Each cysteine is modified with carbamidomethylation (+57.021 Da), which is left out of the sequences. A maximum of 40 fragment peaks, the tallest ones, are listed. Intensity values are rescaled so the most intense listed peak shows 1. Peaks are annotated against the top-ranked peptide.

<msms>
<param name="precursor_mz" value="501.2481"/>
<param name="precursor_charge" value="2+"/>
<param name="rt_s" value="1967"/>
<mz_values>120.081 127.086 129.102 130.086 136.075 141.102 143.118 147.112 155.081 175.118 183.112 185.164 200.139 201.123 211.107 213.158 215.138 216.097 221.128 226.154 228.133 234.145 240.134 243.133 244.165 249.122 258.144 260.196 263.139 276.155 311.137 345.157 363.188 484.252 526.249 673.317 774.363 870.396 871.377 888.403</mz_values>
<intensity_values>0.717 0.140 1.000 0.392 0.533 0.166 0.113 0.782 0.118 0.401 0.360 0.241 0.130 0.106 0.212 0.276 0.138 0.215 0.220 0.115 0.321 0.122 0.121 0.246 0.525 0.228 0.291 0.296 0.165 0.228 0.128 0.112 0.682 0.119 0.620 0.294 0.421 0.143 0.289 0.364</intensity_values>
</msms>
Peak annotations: 147.112: y1 +K | 276.155: y2 +E | 363.188: y3 +S | 526.249: y4 +Y | 673.317: y5 +F | 774.363: y6 +T | 888.403: y7 +N | 228.133: b2 +IN | 129.102: y1-H2O | 130.086: y1-NH3 | 258.144: y2-H2O | 870.396: y7-H2O | 871.377: y7-NH3 | 211.107: b2-NH3 | 200.139: a2 | 216.097: NT internal | 221.128: TF-CO internal | 249.122: TF internal | 311.137: FY internal | 120.081: immonium F | 136.075: immonium Y
Leading candidate: INTFYSEK (very high, 99%)
PTMs: none
Monoisotopic mass: 1000.4866 Da
Precursor mass error: -4.9 ppm
Intensity explained: 68%
Bonds covered: 7 of 7
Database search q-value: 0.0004
From protein: Solute carrier family 53 member 1 (Xpr1, Q9Z0U0)
Species: Mus musculus
Neutral mass: 1000.482 Da
Order taken from the database: none

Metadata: Taxonomy: Mus musculus. Conditions of this sample: material: male germ cells; fraction: fraction 2. Proteolytic enzyme: trypsin. Recorded with HCD fragmentation (instrument: Q Exactive HF).